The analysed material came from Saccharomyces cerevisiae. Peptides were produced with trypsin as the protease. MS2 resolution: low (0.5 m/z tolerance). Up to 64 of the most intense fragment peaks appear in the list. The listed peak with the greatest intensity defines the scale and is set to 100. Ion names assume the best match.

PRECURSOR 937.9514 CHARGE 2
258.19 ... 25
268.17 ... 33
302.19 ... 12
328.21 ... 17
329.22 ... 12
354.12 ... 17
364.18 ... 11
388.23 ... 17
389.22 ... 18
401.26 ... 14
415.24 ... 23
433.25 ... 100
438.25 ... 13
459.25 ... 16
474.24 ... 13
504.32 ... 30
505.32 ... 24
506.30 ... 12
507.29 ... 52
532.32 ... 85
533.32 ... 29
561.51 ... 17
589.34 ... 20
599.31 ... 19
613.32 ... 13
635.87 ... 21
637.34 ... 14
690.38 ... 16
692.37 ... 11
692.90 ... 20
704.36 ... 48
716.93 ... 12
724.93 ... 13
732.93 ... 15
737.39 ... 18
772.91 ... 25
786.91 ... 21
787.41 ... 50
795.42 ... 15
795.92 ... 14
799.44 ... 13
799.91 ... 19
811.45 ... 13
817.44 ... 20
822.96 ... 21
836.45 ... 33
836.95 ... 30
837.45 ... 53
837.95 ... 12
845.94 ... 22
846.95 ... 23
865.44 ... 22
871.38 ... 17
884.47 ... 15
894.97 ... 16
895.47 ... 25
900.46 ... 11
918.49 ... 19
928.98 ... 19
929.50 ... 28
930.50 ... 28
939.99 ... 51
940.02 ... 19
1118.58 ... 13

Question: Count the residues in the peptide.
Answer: Its length is 19 residues.

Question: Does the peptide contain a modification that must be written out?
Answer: The answer is yes: oxidation on M10.

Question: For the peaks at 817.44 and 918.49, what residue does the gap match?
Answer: A residue mass of 101.05, that of threonine (T), matches the observed gap of 101.05.

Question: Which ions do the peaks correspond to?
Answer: y16++ = 795.42 | y17++ +T = 845.94 | b4 = 433.25 | b5 +V = 532.32 | b6 +G = 589.34 | b7 +D = 704.36 | b8 +L = 817.44 | b9 +T = 918.49 | b16++ = 836.45 | b3-H2O = 268.17 | b4-H2O = 415.24 | b8-H2O = 799.44 | b9-H2O = 900.46 | b11-H2O = 1118.58 | a3 = 258.19 | a5 = 504.32 | parent-H2O++ = 928.98 | b5 isotope = 533.32

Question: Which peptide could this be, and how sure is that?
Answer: SPTFVGDLTM[Oxidation]AHEGIVGGA (prob. 0.99)

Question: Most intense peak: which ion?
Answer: The m/z 433.25 peak is b4, meaning the first 4 residues (SPTF), charge 1+.

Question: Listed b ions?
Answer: b4, b5, b6, b7, b8, b9 and b16.

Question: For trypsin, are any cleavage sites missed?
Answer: Count: 0.